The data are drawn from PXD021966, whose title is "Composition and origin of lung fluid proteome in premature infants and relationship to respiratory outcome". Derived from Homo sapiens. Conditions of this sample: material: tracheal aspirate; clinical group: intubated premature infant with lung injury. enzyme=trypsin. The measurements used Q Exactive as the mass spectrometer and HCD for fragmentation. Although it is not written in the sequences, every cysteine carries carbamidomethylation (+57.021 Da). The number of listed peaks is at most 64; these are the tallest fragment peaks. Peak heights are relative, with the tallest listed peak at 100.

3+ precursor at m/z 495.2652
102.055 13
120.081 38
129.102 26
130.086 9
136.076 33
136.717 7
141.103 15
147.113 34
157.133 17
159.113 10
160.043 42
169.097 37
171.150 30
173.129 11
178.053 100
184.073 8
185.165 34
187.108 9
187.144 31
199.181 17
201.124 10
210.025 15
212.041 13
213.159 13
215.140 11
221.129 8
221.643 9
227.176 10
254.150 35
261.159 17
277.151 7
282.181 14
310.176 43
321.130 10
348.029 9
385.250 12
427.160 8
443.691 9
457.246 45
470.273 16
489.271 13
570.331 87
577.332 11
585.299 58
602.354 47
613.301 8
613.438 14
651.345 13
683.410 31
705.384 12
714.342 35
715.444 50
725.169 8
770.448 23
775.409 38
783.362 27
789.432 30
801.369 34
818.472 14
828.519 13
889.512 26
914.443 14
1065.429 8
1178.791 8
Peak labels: imm. E 102.06, imm. F 120.08, y(1)-H2O 129.10, y(1)-NH3 130.09, imm. Y 136.08, y(1) 147.11, y(4)-NH3^2 277.15, y(2) 310.18, y(3) 457.25, b(4) 470.27, y(4) 570.33, b(5) 585.30, y(5) 683.41, b(6) 714.34, y(6) 770.45, b(7)-H2O 783.36, b(7) 801.37
Assignment: AREIDESLIFYK
How sure: 0.99
Other candidates: none
Mods: none
Calculated monoisotopic mass: 1482.7718 Da
Intensity explained: 38%
Bond coverage: 8 of 11
Measured neutral mass: 1482.774 Da